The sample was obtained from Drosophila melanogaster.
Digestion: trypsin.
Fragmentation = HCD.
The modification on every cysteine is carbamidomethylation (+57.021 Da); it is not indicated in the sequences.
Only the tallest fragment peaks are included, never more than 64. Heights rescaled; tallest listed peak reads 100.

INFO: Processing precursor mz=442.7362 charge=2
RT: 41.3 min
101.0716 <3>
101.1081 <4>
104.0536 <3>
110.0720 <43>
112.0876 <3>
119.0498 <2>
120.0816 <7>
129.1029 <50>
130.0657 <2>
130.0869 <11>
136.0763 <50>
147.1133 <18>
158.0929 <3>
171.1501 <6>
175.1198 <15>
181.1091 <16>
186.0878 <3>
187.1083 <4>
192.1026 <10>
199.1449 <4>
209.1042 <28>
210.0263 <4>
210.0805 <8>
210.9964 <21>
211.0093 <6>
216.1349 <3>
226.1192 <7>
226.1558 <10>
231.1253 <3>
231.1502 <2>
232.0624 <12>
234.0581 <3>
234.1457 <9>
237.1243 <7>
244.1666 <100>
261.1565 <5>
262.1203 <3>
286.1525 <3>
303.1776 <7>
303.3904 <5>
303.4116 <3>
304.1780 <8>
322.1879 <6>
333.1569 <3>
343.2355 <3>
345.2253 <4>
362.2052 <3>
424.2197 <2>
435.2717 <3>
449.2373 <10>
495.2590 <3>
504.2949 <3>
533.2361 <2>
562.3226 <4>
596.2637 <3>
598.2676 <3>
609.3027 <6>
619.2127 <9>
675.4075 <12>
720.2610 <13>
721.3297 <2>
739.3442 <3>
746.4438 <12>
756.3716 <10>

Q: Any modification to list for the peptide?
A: No, there is none to report.

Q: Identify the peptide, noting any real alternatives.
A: KFNAYNK (prob. 99%)

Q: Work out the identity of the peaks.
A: 147.1133 [y1]; 261.1565 [y2]; 424.2197 [y3]; 495.2590 [y4]; 609.3027 [y5]; 756.3716 [y6]; 129.1029 [y1-H2O]; 130.0869 [y1-NH3]; 739.3442 [y6-NH3]; 721.3297 [b6-NH3]; 101.1081 [a1]; 120.0816 [imm(F)]; 136.0763 [imm(Y)]
Probably co-isolated: HALISQSK (2+, m/z 442.25): 209.1042 [b2]; 234.1457 [y2]; 322.1879 [b3]; 362.2052 [y3]; 435.2717 [b4]; 449.2373 [y4]; 562.3226 [y5]; 675.4075 [y6]; 746.4438 [y7]